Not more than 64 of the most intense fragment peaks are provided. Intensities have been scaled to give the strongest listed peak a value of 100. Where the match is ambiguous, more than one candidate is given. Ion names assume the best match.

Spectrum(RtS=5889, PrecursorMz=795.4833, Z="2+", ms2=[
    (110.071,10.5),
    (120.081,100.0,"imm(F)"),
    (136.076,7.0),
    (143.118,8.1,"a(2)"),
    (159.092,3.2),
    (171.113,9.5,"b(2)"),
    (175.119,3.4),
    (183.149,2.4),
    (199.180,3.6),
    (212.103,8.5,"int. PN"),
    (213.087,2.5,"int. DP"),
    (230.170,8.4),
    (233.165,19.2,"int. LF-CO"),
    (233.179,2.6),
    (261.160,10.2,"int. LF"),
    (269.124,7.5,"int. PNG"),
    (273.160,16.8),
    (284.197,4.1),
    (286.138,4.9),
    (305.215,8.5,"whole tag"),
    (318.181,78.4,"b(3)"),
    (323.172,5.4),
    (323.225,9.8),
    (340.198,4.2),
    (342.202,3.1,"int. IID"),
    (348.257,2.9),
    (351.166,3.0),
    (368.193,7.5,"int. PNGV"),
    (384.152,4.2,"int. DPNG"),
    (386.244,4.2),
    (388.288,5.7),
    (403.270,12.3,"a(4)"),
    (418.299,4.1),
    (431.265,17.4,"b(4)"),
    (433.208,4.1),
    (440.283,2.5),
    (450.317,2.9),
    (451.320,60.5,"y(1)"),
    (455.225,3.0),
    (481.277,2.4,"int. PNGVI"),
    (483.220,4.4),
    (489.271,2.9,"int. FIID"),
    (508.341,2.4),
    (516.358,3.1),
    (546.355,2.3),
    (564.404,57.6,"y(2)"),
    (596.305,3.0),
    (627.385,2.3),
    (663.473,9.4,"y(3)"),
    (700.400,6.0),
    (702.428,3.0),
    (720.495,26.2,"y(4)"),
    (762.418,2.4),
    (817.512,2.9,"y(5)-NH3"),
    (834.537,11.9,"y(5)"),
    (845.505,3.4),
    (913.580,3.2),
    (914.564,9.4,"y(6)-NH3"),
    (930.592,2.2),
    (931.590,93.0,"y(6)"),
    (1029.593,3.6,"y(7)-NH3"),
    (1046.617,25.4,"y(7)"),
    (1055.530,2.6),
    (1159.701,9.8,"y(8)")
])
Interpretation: GLFIIDPNGVIK[TMTpro]
Estimated probability: 99%
Also possible: none
Elemental formula: C69[13C]7H125N15[15N]2O19
Theoretical neutral mass: 1588.9513 Da
Matched intensity: 79%
Cleavages seen: 10 of 11
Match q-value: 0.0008
Protein match: Thioredoxin-dependent peroxide reductase, mitochondrial (Prdx3, Q9Z0V6)
Location: 186-197
Order taken from the database: G1-L2

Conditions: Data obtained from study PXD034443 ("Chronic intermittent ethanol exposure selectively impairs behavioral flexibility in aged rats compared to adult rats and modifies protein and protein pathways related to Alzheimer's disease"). Species sampled: Rattus norvegicus. Recorded for this sample: material: hippocampus; time: young adult (8 weeks old at start); tmt mix: ethanol gavage and water gavage rats; fraction: 9. Protein digestion was performed with trypsin. The mass spectrometer used for acquisition was Q Exactive HF.